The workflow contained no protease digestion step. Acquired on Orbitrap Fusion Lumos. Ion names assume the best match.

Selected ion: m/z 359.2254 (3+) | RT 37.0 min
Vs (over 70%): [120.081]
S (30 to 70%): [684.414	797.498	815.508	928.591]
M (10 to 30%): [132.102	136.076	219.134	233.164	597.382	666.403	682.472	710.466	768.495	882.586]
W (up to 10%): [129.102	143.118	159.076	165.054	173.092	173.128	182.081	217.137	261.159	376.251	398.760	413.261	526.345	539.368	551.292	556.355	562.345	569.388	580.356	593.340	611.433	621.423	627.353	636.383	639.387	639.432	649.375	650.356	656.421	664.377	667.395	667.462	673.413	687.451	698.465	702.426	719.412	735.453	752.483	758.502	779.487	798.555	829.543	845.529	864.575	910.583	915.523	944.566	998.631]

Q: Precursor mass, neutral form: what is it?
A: Applying (m/z − 1.00728) × 3 yields 1074.654 Da.

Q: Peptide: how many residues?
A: 9 residues long.

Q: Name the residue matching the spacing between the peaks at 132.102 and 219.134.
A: The interval measures 87.032 and matches serine (S), residue mass 87.032.

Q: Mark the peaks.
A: 132.102 (y1+), 219.134 (y2+), 687.451 (y6+), 815.508 (y7+), 928.591 (y8+), 261.159 (b2+), 673.413 (b5+), 944.566 (b8+), 797.498 (y7-H2O+), 910.583 (y8-H2O+), 233.164 (a2+), 159.076 (internal AS), 413.261 (internal QRK), 526.345 (internal LQRK), 120.081 (F immonium)

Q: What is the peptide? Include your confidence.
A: FLQRKLASL (99%)

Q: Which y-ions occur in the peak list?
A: y1, y2, y6, y7 and y8.

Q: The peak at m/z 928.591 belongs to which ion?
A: m/z 928.591 represents y8+, namely the last 8 residues (LQRKLASL), charge 1+.

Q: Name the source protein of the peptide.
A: Vacuolar protein sorting-associated protein 18 homolog (VPS18, Q9P253), residues 472 to 480.